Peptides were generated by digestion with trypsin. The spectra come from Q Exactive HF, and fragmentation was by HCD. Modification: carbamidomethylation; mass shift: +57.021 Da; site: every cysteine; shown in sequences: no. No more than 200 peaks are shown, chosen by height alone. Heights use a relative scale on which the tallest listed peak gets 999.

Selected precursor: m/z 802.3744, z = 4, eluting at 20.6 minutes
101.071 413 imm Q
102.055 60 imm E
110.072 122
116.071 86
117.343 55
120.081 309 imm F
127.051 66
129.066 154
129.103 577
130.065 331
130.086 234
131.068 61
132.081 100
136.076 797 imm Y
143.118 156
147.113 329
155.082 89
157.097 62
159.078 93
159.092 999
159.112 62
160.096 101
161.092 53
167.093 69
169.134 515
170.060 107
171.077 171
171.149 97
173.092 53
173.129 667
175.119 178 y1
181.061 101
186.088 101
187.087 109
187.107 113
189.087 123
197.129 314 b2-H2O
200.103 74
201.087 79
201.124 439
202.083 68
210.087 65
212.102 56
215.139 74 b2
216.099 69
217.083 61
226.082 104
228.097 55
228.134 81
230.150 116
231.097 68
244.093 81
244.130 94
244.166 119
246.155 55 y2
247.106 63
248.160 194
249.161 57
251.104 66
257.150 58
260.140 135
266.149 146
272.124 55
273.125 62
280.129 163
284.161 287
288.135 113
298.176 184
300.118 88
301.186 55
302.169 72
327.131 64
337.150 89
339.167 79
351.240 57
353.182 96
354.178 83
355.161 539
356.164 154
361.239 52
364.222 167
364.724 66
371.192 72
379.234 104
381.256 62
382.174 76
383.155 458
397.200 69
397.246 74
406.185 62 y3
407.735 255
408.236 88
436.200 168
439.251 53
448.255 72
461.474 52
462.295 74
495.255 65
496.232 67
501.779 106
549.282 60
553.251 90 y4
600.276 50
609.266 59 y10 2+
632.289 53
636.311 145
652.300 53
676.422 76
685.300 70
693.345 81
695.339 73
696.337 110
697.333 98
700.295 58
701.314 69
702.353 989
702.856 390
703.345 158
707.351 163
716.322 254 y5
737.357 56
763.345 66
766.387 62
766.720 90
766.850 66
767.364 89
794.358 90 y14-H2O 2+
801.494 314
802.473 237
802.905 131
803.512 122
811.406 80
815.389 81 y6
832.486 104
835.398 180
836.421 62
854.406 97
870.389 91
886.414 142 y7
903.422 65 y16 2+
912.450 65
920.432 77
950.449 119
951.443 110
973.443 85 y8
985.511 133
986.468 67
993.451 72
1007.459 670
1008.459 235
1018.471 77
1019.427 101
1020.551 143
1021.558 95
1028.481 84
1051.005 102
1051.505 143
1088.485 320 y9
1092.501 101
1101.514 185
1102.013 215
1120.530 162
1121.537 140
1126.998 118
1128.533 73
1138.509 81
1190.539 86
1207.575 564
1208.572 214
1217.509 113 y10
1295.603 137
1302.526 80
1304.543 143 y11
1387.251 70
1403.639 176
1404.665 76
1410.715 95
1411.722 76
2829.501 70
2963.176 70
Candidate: LTVDTSSSTAYM(+15.99)QLSSLTSEDSAVYFCAR
Confidence in the match: probable, 90%
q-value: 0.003
Observed mass: 3205.468 Da
Specificity: one end was not made by the enzyme
Residues the ladder does not order: L1-T2, V3-Q13, L14-T18